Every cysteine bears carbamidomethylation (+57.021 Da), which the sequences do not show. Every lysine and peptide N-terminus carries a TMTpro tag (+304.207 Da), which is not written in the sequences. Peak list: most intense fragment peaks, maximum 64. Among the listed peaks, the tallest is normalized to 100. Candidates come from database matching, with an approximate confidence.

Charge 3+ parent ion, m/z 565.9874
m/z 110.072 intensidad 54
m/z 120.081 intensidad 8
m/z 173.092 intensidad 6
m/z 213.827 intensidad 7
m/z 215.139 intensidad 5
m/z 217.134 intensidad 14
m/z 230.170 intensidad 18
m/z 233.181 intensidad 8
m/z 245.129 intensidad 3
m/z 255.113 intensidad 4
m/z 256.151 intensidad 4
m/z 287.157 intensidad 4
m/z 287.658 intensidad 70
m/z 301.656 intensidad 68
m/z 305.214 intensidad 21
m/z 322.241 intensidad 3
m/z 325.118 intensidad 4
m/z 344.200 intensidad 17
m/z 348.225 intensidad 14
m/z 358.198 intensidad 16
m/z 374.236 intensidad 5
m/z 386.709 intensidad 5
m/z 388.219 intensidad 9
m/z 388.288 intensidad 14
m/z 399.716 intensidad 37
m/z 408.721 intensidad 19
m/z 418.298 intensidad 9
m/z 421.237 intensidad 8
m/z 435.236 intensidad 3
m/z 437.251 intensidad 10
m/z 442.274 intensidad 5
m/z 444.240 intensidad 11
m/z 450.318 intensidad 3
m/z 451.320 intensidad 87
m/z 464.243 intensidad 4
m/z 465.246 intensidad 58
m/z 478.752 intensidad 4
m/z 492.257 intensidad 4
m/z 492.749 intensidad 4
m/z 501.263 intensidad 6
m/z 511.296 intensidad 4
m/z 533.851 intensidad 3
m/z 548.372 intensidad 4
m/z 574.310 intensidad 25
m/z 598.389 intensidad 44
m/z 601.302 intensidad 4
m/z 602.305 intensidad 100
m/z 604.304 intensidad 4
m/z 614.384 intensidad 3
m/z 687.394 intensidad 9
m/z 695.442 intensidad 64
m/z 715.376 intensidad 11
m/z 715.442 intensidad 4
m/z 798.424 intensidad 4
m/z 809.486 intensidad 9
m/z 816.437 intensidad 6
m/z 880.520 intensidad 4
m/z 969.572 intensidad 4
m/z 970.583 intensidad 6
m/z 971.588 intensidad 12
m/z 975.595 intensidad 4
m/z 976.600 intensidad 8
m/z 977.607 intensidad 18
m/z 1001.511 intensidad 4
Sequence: CHITANPFK
Reliability: very high
Not ruled out: none
PTMs: only the fixed ones
Elemental formula: C64[13C]14H124N16[15N]4O19S
Monoisotopic mass: 1694.9423 Da
Share of listed intensity explained: 71%
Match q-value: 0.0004
Measured neutral mass: 1694.940 Da
What each peak is:
immonium H	110.072
immonium F	120.081
internal TA	173.092
internal IT	215.139
internal PF-28	217.134
internal PF	245.129
b2^2	301.656
whole tag	305.214
y3^2	348.225
b3^2	358.198
b4-18^2	399.716
b4^2	408.721
b5-18^2	435.236
a1	437.251
b5^2	444.240
y1	451.320
b1	465.246
b6-18^2	492.257
b6-17^2	492.749
b6^2	501.263
a2	574.310
y2	598.389
b2	602.305
a3	687.394
y3	695.442
b4-18	798.424
y4	809.486
b4	816.437
y5	880.520
b6	1001.511

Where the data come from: The sample was sourced from Homo sapiens. Experimental condition: material: cells; health: childhood B cell precursor acute lymphoblastic leukemia; extract: soluble protein after heat treatment; fraction: 56. Proteins were cut into peptides with trypsin. Mass spectrometer Q Exactive HF, fragmentation HCD.